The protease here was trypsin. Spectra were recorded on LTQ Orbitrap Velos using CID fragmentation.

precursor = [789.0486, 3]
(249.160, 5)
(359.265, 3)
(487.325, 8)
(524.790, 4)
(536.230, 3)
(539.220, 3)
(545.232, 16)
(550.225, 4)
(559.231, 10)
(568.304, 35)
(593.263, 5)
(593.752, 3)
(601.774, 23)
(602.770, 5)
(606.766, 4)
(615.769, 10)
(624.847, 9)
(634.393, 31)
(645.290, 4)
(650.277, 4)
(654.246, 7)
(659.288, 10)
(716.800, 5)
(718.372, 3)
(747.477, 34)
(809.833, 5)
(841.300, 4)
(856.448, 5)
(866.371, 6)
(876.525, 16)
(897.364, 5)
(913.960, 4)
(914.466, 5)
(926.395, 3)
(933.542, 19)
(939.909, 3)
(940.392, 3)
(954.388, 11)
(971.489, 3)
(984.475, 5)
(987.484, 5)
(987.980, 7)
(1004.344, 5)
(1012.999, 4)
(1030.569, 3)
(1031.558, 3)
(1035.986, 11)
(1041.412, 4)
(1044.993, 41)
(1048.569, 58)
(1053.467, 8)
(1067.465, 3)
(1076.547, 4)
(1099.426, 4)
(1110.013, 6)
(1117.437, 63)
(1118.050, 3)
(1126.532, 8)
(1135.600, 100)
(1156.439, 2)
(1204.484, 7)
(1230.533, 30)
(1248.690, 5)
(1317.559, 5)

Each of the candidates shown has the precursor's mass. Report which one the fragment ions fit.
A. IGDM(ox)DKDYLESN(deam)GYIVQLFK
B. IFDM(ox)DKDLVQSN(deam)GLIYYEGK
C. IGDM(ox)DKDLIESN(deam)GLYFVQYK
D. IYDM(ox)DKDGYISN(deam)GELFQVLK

D.

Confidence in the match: high, 99%
Peaks accounted for: 359.265: y3 | 487.325: y4 | 634.393: y5 | 747.477: y6 | 876.525: y7 | 933.542: y8 | 1048.569: y9 | 524.790: y9^2+ | 1135.600: y10 | 568.304: y10^2+ | 1248.690: y11 | 624.847: y11^2+ | 856.448: y15^2+ | 913.960: y16^2+ | 987.484: y17^2+ | 1044.993: y18^2+ | 1126.532: y19^2+ | 539.220: b4 | 654.246: b5 | 897.364: b7 | 954.388: b8 | 1117.437: b9 | 559.231: b9^2+ | 1230.533: b10 | 615.769: b10^2+ | 1317.559: b11 | 659.288: b11^2+ | 716.800: b12^2+ | 809.833: b14^2+ | 866.371: b15^2+ | 939.909: b16^2+ | 1053.467: b18^2+ | 1110.013: b19^2+ | 1030.569: y9-18 | 1012.999: y18-64^2+ | 1035.986: y18-18^2+ | 550.225: b9-18^2+ | 606.766: b10-18^2+ | 650.277: b11-18^2+ | 249.160: a2 | 926.395: a8 | 914.466: y16^2+ M+1 | 987.980: y17^2+ M+1